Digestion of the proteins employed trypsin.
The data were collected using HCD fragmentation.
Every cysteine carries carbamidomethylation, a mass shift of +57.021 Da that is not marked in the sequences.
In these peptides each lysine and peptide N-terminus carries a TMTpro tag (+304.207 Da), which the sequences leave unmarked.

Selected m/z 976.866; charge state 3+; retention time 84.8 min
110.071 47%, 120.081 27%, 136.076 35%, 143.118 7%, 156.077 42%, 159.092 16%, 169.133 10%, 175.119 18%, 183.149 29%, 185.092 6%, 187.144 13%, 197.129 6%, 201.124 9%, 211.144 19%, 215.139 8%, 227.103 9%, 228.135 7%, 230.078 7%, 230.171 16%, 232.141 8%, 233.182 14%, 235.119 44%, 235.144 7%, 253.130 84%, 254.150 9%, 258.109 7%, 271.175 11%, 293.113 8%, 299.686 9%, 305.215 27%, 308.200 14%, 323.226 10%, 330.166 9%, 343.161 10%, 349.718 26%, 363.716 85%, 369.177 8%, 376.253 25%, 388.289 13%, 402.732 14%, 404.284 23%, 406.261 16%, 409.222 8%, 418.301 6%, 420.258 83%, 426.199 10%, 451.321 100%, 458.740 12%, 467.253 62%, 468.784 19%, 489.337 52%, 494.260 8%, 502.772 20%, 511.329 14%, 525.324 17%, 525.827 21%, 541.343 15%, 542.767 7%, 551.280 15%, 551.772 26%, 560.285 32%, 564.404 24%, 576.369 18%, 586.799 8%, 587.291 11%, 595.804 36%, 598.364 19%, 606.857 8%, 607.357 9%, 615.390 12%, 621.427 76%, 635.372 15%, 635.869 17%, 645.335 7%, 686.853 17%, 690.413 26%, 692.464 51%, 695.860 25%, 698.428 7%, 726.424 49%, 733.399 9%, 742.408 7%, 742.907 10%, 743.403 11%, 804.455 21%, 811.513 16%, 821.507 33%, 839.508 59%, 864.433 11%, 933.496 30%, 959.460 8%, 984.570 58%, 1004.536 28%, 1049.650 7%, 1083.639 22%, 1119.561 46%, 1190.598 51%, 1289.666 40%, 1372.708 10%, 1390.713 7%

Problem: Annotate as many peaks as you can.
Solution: 136.076 -> imm Y, 228.135 -> int GGL, 230.078 -> int DGG, 258.109 -> int ADA, 305.215 -> intact tag, 330.166 -> int TLD, 343.161 -> int LDGG, 376.253 -> b_1, 451.321 -> y_1, 489.337 -> b_2, 564.404 -> y_2, 576.369 -> b_3, 621.427 -> y_3, 690.413 -> b_4, 692.464 -> y_4, 804.455 -> b_5, 821.507 -> y_5, 933.496 -> b_6, 984.570 -> y_6, 1004.536 -> b_7, 1083.639 -> y_7, 1119.561 -> b_8, 1190.598 -> b_9, 1289.666 -> b_10, 1372.708 -> b_11-H2O, 1390.713 -> b_11

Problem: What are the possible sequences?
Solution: AISNNEADAVTLDGGLVYEAGLK
Estimated confidence: confident

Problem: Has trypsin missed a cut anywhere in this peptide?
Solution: None present.

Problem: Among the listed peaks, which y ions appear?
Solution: y1, y2, y3, y4, y5, y6 and y7.